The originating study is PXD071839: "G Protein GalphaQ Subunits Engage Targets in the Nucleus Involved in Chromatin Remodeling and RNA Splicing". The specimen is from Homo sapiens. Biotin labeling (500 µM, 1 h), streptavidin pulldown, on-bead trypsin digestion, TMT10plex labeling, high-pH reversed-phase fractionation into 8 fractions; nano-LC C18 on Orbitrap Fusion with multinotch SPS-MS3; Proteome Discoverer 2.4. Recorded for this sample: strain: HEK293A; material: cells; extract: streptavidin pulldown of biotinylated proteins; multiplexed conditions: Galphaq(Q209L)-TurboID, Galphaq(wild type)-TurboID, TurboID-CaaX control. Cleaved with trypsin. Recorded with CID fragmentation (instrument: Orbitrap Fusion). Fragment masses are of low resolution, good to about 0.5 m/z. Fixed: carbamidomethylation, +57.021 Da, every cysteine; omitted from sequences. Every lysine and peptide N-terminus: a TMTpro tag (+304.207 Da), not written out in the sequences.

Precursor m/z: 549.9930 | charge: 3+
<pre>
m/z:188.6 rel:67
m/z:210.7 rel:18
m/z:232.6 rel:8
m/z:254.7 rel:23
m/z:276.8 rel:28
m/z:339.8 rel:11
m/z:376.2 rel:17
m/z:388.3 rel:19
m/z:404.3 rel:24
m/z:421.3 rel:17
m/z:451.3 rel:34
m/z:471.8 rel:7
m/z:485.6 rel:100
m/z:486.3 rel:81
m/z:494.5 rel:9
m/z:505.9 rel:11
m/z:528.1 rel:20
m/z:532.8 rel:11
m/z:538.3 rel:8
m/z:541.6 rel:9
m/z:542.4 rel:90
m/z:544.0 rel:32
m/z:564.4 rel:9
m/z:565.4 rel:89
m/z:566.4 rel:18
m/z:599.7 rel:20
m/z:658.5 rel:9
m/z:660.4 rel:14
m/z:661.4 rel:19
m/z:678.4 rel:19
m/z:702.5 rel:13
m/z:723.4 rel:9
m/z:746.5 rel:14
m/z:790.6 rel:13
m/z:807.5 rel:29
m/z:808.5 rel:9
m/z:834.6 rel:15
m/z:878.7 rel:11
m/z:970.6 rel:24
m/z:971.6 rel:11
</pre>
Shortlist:
1. NLQFYLNK: high
Modified residues: only the fixed ones; Theoretical neutral mass: 1646.9641 Da; Mass error: -4.2 ppm; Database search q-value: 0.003; Precursor neutral mass: 1646.957 Da; Order not fixed by the main ion series: N1-Q3
Peak labels:
<pre>
m/z:188.6 rel:67 assignment:unassigned
m/z:210.7 rel:18 assignment:unassigned
m/z:232.6 rel:8 assignment:unassigned
m/z:254.7 rel:23 assignment:unassigned
m/z:276.8 rel:28 assignment:unassigned
m/z:339.8 rel:11 assignment:y3^2
m/z:376.2 rel:17 assignment:unassigned
m/z:388.3 rel:19 assignment:unassigned
m/z:404.3 rel:24 assignment:b4^2
m/z:421.3 rel:17 assignment:y4^2
m/z:451.3 rel:34 assignment:y1
m/z:471.8 rel:7 assignment:unassigned
m/z:485.6 rel:100 assignment:b5^2
m/z:486.3 rel:81 assignment:unassigned
m/z:494.5 rel:9 assignment:unassigned
m/z:505.9 rel:11 assignment:unassigned
m/z:528.1 rel:20 assignment:unassigned
m/z:532.8 rel:11 assignment:unassigned
m/z:538.3 rel:8 assignment:unassigned
m/z:541.6 rel:9 assignment:unassigned
m/z:542.4 rel:90 assignment:b6^2
m/z:544.0 rel:32 assignment:prec-H2O^3
m/z:564.4 rel:9 assignment:unassigned
m/z:565.4 rel:89 assignment:y2
m/z:566.4 rel:18 assignment:y2 isotope
m/z:599.7 rel:20 assignment:unassigned
m/z:658.5 rel:9 assignment:unassigned
m/z:660.4 rel:14 assignment:b3
m/z:661.4 rel:19 assignment:y3-NH3
m/z:678.4 rel:19 assignment:y3
m/z:702.5 rel:13 assignment:unassigned
m/z:723.4 rel:9 assignment:unassigned
m/z:746.5 rel:14 assignment:unassigned
m/z:790.6 rel:13 assignment:unassigned
m/z:807.5 rel:29 assignment:b4
m/z:808.5 rel:9 assignment:b4 isotope
m/z:834.6 rel:15 assignment:unassigned
m/z:878.7 rel:11 assignment:unassigned
m/z:970.6 rel:24 assignment:b5
m/z:971.6 rel:11 assignment:b5 isotope
</pre>